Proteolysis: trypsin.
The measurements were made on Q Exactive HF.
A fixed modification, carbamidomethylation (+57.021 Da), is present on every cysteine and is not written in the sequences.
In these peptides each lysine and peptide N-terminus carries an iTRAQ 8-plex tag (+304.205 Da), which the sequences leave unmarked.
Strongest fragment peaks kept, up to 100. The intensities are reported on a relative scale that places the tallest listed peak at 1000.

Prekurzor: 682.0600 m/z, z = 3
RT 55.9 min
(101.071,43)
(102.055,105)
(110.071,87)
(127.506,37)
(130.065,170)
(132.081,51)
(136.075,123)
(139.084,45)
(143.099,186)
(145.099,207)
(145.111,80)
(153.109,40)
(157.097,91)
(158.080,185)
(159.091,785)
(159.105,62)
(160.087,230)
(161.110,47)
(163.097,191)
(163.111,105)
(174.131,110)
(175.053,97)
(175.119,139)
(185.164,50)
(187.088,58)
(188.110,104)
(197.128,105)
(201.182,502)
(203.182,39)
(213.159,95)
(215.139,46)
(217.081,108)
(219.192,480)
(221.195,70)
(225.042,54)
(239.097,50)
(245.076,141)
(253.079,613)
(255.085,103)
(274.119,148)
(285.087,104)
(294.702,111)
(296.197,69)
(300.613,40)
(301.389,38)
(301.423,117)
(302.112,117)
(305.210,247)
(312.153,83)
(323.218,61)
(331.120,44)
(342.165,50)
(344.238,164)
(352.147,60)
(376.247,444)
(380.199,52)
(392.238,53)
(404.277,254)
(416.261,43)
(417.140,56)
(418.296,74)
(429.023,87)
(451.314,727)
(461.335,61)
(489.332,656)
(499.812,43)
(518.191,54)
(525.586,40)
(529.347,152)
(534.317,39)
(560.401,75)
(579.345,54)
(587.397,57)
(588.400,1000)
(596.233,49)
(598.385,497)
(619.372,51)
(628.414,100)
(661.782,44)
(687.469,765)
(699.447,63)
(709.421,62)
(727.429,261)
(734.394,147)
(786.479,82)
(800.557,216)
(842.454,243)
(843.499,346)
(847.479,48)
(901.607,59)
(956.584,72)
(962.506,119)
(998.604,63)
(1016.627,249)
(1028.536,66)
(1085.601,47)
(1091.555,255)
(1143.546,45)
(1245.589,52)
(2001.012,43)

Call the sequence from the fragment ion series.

For the precursor at m/z 682.0600 in charge state 3+, the neutral mass is 2043.158 Da.

The y ladder begins at 19.018 (water plus a proton) and is read from the C-terminus:
y1 451.314: +432.296 = K(+304.21)
y2 598.385: +147.071 = F
y3 727.429: +129.044 = E
y4 842.454: +115.025 = D
y5 1028.536: +186.082 = W
y6 1143.546: +115.010 = D
Last y -> MH+ (whole peptide): 900.62 = an unassigned stretch

Series: b; read from: N-terminus; start: a proton (1.007):
b1 376.247: +375.240 = A with the terminal +304.21
b2 489.332: +113.085 = L/I
b3 588.400: +99.068 = V
b4 687.469: +99.069 = V
b5 800.557: +113.088 = L/I
b6 901.607: +101.050 = T
b7 1016.627: +115.020 = D

The matching peptide is AIVVLTDWDEFK; 2043.150 Da is its calculated mass. The mass differences alone cannot distinguish L from I.

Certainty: confident
Ion assignments: {"y1": 451.314, "y2": 598.385, "y3": 727.429, "y4": 842.454, "y5": 1028.536, "y6": 1143.546, "b1": 376.247, "b2": 489.332, "b3": 588.400, "b4": 687.469, "b5": 800.557, "b6": 901.607, "b7": 1016.627, "y3-H2O": 709.421, "b7-H2O": 998.604, "a2": 461.335, "a3": 560.401, "int IV-CO": 185.164, "int LT-H2O": 197.128, "int IV": 213.159, "int LT": 215.139, "int TD": 217.081, "int DE": 245.076, "int DW-CO": 274.119, "int DW": 302.112, "int DWD": 417.140, "int TDWD": 518.191, "Imm-E": 102.055, "Imm-W": 159.091, "whole tag": 305.210}